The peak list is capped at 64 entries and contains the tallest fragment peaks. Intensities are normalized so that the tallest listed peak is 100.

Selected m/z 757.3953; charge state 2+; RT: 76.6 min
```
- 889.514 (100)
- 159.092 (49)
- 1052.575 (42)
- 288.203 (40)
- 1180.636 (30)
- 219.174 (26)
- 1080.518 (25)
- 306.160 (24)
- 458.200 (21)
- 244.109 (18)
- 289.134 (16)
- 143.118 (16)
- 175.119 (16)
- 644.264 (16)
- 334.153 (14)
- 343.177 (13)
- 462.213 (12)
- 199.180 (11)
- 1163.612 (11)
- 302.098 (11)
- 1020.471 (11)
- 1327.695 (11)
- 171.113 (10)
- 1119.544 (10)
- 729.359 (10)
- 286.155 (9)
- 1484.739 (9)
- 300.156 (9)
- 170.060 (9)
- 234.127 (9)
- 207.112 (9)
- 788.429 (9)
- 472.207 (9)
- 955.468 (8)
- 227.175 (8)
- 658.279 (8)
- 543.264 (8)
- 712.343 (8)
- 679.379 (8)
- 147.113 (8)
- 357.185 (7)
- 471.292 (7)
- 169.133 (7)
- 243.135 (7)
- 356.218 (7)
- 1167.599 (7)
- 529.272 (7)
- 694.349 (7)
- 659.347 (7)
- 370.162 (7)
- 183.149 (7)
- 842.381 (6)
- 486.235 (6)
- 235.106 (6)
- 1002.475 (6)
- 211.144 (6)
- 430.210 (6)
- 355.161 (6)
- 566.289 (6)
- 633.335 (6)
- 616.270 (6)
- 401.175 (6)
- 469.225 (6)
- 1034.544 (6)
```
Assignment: WFQYPIIYDIR
Estimated probability: 99%
Modifications: none | Elemental formula: C76H104N16O17 | Theoretical neutral mass: 1512.7765 Da | Error: -0.3 ppm | Matched intensity: 47% | Backbone bonds with an ion: 8 of 10 | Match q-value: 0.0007 | Protein's organism: Homo sapiens | Stretches of unproven order: P5-I6, Y8-D9
What each peak is: y7 at 889.51, imm(W) at 159.09, y8 at 1052.58, y2 at 288.20, y9 at 1180.64, a2 at 306.16, y1 at 175.12, b2 at 334.15, b3 at 462.21, internal II-28 at 199.18, y9-17 at 1163.61, y10 at 1327.70, internal II at 227.18, y5 at 679.38, internal PI-28 at 183.15, internal PI at 211.14, y4 at 566.29

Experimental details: Species sampled: Homo sapiens. Recorded for this sample: material: laser-microdissected glomeruli (FFPE kidney biopsy); clinical group: dense deposit disease. Enzyme: trypsin.